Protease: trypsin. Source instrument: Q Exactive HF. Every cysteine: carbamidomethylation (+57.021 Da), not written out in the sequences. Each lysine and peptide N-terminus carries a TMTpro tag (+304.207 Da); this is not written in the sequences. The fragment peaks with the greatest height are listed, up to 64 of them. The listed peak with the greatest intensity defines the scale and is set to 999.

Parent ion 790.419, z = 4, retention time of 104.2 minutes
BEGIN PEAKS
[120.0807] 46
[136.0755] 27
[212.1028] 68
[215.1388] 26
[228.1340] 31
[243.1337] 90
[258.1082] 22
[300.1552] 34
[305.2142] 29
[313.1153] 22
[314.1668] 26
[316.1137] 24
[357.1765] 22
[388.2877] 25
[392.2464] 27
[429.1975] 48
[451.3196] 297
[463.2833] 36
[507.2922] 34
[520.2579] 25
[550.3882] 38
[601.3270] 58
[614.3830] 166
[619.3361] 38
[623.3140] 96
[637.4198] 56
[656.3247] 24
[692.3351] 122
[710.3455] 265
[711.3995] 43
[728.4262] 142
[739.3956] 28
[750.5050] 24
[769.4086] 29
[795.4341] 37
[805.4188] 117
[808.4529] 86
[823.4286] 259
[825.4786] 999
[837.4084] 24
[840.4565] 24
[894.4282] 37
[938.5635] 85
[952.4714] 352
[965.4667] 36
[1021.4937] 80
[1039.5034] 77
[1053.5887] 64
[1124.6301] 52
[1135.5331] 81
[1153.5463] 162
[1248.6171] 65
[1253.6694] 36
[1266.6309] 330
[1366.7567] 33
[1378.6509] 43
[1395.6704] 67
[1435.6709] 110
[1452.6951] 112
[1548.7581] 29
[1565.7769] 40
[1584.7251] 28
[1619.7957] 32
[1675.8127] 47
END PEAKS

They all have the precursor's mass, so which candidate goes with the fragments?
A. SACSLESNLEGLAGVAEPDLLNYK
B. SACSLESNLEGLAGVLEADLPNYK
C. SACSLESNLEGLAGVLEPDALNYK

It is B, SACSLESNLEGLAGVLEADLPNYK.

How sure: firm, 99%
Annotated peaks: 825.4786 (y4), 952.4714 (b6), 1266.6309 (b9), 451.3196 (y1), 710.3455 (b4), 823.4286 (b5), 614.3830 (y2), 1153.5463 (b8), 728.4262 (y3), 692.3351 (b4-18), 805.4188 (b5-18), 1452.6951 (b11), 1435.6709 (b11-17), 623.3140 (b3), 243.1337 (int LE), 808.4529 (y4-17), 938.5635 (y5), 1135.5331 (b8-18), 1021.4937 (b7-18), 1039.5034 (b7), 212.1028 (int PN), 1395.6704 (b10), 1248.6171 (b9-18), 1053.5887 (y6), 1124.6301 (y7), 429.1975 (int LEAD), 1675.8127 (b14-18), 1378.6509 (b10-17), 711.3995 (y3-17), 1565.7769 (b12), 795.4341 (a5), 1253.6694 (y8), 463.2833 (b2), 300.1552 (int LEG), 1366.7567 (y9), 1619.7957 (b13-17), 228.1340 (int NL), 305.2142 (tag ion), 1548.7581 (b12-17), 136.0755 (immonium Y), 392.2464 (b1), 215.1388 (int LE-28), 316.1137 (int EAD), 357.1765 (int NLE)